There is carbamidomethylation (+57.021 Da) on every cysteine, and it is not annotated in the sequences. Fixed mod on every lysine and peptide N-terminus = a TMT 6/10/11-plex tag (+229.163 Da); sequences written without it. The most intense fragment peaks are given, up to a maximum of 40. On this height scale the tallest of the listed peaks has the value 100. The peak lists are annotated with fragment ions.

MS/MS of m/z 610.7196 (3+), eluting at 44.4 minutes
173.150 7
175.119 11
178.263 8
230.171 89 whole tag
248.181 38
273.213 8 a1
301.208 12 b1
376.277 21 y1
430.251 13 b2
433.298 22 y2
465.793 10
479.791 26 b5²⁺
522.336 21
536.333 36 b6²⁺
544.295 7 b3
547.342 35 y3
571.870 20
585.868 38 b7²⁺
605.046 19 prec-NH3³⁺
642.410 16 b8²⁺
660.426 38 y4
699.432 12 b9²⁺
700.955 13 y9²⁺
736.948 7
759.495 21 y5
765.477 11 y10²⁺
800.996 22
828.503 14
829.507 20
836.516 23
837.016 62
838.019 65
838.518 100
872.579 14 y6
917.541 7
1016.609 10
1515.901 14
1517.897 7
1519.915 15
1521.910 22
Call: AENGKLVINGK
Estimated confidence: moderate
Close rivals: AENGKIVLNGK, very weak
Measured neutral mass: 1829.137 Da

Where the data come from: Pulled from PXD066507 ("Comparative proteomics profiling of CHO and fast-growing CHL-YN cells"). The sample derives from Cricetulus griseus. Sample conditions: tmt channels: CHO-K1-IgG cells, CHL-YN-IgG cells, lung tissue (triplicates); fraction: 24. The digest was prepared with trypsin. Peptides were fragmented with HCD and the spectra were recorded on Orbitrap Fusion Lumos.